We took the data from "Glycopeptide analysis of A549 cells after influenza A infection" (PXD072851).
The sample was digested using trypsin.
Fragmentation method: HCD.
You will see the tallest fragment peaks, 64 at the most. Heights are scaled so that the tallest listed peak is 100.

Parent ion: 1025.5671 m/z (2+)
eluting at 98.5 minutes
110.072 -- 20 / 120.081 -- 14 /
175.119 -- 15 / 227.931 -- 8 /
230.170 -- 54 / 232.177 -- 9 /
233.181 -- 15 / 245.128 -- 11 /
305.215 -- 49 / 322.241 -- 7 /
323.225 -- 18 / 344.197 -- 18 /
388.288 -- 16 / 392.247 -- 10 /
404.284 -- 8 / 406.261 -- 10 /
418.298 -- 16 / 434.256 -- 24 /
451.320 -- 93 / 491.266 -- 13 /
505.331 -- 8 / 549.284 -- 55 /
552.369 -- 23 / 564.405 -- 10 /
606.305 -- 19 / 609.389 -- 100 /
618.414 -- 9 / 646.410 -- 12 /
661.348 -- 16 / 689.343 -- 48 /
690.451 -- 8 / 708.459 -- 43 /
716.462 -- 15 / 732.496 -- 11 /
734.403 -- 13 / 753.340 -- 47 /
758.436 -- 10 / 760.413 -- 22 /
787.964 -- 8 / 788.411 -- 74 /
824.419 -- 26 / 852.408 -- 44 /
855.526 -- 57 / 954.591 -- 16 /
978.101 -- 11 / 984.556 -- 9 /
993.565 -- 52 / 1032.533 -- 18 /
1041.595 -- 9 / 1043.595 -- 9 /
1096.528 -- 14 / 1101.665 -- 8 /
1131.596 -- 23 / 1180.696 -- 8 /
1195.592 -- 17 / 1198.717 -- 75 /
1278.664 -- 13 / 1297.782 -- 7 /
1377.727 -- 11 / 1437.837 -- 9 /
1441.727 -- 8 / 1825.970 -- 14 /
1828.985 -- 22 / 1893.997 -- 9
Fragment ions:
451.32 y(1)
552.37 y(2)
609.39 y(3)
708.46 y(4)
855.53 y(5)
954.59 y(6)
1101.67 y(7)
1198.72 y(8)
1297.78 y(9)
434.26 b(1)
549.28 b(2)
606.31 b(3)
753.34 b(4)
852.41 b(5)
1096.53 b(7)
1195.59 b(8)
1441.73 b(10)
690.45 y(4)-18
1180.70 y(8)-18
1437.84 y(11)-64
689.34 b(4)-64
788.41 b(5)-64
1032.53 b(7)-64
1131.60 b(8)-64
1278.66 b(9)-64
406.26 a(1)
824.42 a(5)
993.57 precursor-64(2+)
245.13 internal PF
344.20 internal VPF
491.27 internal PFVF
120.08 imm(F)
305.22 intact tag
Putative IDs:
1. [TMTpro]-EDGM[Oxidation]VPFVFVGTK[TMTpro] | 99%
Elemental formula: C82[13C]14H150N16[15N]4O26S
Calculated monoisotopic mass: 2049.1102 Da
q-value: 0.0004
Stretches of unproven order: none